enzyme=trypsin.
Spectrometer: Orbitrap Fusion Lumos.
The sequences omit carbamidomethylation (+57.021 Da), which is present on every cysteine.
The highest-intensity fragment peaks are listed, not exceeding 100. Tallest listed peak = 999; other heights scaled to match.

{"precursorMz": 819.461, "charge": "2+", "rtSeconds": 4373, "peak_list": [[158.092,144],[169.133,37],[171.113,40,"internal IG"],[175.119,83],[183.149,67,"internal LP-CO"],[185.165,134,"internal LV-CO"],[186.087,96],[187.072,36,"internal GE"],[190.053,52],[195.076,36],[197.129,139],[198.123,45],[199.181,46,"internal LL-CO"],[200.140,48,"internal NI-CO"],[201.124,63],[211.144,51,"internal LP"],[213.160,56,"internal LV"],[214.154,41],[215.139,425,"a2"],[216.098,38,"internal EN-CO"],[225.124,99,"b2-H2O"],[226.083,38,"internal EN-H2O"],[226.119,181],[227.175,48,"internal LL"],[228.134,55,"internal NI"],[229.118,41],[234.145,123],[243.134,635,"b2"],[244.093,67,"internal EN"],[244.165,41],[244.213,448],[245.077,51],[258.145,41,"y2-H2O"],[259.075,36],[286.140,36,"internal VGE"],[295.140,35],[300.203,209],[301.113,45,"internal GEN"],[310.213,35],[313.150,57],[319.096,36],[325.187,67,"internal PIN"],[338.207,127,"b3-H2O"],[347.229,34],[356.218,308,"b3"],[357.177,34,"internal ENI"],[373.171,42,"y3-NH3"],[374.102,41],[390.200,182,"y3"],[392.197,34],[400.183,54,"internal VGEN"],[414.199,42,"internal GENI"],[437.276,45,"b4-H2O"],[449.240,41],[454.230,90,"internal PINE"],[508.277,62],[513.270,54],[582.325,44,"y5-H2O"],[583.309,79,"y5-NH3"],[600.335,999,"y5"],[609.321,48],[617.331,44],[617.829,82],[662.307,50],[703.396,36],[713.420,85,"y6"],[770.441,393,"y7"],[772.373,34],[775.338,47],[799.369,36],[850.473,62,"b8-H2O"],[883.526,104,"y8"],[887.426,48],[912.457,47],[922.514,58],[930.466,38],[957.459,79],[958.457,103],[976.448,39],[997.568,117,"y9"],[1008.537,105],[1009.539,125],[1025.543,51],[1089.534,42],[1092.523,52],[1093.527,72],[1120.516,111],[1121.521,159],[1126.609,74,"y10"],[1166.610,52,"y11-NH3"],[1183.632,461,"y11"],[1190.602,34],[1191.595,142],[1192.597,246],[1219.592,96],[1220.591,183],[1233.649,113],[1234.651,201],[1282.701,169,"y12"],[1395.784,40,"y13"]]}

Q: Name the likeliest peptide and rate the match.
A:
  ELLVGENIGLPINEK	very high
Another precursor seems to contribute: NASGTRPCLYVPQSAFENLISK (3+), giving b2 186.09, y2 234.15, y3 347.23, y6 703.40, b9 957.46, y9 1008.54, b10 1120.52, b11 1219.59, y11 1233.65